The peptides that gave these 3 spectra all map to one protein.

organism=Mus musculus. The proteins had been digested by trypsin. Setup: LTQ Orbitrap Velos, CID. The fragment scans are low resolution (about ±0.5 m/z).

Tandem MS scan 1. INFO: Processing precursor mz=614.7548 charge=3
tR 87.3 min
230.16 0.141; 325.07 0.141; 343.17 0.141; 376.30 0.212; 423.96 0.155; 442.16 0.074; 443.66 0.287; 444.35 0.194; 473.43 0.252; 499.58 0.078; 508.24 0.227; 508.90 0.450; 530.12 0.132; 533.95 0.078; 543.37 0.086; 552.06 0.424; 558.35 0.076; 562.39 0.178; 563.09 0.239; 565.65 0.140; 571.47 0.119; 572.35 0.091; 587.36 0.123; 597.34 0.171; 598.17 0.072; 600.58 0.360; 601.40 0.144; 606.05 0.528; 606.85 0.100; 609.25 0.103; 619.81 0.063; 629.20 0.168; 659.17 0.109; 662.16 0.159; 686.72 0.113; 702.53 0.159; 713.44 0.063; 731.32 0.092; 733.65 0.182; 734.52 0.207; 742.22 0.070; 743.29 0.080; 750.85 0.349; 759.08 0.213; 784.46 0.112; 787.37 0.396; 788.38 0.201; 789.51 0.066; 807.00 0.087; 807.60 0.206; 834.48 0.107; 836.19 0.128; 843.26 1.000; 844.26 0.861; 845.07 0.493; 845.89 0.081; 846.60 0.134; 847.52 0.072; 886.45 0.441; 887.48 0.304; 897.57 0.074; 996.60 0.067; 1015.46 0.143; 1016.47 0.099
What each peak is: b1 = 343.17, y1 = 376.30, y3^2 = 423.96, y4^2 = 473.43, y5^2 = 530.12, y6^2 = 565.65, b3 = 600.58, b3 iso1 = 601.40, y8^2 = 686.72, b4 = 713.44, y2 = 733.65, y9^2 = 750.85, b5 = 784.46, y3 = 846.60, y3 iso1 = 847.52, b6 = 897.57, b7 = 996.60
Likeliest peptide: [+229.1629]-LQELALVLK[+229.1629]K[+229.1629], probability 99%

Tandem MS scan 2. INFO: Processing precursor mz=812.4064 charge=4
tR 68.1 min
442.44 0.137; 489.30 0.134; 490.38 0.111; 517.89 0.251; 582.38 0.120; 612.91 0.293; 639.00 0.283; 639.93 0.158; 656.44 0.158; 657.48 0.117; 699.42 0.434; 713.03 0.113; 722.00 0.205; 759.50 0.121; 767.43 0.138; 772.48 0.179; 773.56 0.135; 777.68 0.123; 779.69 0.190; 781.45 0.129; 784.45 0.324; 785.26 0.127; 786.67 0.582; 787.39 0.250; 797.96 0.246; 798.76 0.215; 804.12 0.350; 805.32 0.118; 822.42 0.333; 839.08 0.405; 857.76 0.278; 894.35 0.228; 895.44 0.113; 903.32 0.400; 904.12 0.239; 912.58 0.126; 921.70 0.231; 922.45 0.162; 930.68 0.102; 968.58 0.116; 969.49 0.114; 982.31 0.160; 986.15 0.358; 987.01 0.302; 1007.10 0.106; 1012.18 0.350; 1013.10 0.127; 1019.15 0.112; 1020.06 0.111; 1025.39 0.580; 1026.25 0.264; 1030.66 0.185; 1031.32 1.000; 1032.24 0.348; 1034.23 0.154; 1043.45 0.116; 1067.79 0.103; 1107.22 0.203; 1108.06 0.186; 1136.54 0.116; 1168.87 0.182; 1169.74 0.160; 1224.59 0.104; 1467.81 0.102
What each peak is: y6^2 = 517.89, y7^2 = 582.38, b8^2 = 612.91, y8^2 = 639.00, b9^2 = 656.44, b10^2 = 722.00, y10^2 = 767.43, y18^3 = 779.69, b4-NH3 = 781.45, b11^2 = 786.67, b13^2 = 857.76, y13^2 = 903.32, b14-H2O^2 = 912.58, b14^2 = 921.70, y22^3 = 930.68, y14^2 = 968.58, b15^2 = 986.15, y15^2 = 1012.18, b17^2 = 1107.22, y18^2 = 1168.87, b8 = 1224.59
Likeliest peptide: [+229.1629]-C[+125.0477]RPSLPSESMEAAQELENQMK[+229.1629]ER, probability 99%

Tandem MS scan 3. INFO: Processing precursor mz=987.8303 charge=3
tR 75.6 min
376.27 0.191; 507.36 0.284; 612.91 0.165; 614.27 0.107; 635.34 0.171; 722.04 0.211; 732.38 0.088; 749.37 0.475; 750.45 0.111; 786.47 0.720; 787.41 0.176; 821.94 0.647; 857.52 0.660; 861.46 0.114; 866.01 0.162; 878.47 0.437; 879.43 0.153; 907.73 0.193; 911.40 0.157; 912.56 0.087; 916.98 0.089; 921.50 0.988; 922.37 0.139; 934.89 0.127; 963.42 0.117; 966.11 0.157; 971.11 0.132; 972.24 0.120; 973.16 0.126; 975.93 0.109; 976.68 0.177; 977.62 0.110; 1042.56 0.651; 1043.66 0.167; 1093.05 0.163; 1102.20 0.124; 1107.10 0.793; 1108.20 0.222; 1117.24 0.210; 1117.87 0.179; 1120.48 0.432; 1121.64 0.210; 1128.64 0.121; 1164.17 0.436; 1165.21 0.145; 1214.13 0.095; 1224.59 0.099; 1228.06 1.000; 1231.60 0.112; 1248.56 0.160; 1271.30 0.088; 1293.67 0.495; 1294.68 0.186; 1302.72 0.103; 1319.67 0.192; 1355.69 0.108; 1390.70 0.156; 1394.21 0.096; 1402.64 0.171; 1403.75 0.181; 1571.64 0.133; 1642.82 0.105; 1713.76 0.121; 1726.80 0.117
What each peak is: y1 = 376.27, y2 = 507.36, b8^2 = 612.91, b2 = 614.27, y3 = 635.34, b10^2 = 722.04, y4-NH3 = 732.38, y4 = 749.37, y4 iso1 = 750.45, b11^2 = 786.47, b12^2 = 821.94, b13^2 = 857.52, y5-NH3 = 861.46, y5 = 878.47, y5 iso1 = 879.43, b5 = 911.40, b5 iso1 = 912.56, b14^2 = 921.50, b16^2 = 1042.56, b17^2 = 1107.10, y7 = 1120.48, y7 iso1 = 1121.64, b18^2 = 1164.17, b8 = 1224.59, b19^2 = 1228.06, y8-NH3 = 1231.60, y8 = 1248.56, b20^2 or b9-H2O = 1293.67, y9-NH3 = 1302.72, y9 = 1319.67, y10 = 1390.70, b11 = 1571.64, b12 = 1642.82, b13 = 1713.76
Likeliest peptide: [+229.1629]-C[+125.0477]RPSLPSESMEAAQELENQMK[+229.1629], probability 99%

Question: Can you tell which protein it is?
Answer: Transmembrane protein 120A (Tmem120a, Q8C1E7).

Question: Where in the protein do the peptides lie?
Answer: LQELALVLKK (58-67), CRPSLPSESMEAAQELENQMK (68-88), CRPSLPSESMEAAQELENQMKER (68-90).

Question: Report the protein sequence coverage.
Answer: Covered residues: 33/343 (10%).